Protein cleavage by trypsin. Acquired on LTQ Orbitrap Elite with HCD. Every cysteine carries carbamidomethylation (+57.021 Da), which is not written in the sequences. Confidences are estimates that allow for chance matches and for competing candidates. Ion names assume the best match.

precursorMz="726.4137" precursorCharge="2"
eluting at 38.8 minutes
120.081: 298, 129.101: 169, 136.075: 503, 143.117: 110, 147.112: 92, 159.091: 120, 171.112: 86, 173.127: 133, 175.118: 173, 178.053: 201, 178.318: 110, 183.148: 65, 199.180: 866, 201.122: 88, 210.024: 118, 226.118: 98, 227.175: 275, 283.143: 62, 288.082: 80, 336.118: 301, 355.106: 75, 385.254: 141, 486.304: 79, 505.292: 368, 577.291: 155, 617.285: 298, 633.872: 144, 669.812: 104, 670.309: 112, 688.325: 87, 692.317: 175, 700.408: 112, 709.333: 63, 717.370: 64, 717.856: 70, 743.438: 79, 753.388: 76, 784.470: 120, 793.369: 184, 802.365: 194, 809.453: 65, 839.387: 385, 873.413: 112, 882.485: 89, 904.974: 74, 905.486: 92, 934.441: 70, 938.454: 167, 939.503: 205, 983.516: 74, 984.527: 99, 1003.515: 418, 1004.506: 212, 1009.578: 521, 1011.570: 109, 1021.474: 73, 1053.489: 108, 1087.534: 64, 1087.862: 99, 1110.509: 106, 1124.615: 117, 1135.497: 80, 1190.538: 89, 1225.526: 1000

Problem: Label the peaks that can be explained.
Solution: 175.118 is y1, 385.254 is y3, 486.304 is y4, 784.470 is y7, 1009.578 is y9, 505.292 is y9++, 1124.615 is y10, 227.175 is b2, 199.180 is a2

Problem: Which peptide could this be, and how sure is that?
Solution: LLTDPQGQLTPLR [0.99]

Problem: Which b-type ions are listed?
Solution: b2.

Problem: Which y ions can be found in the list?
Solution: y1, y3, y4, y7, y9 and y10.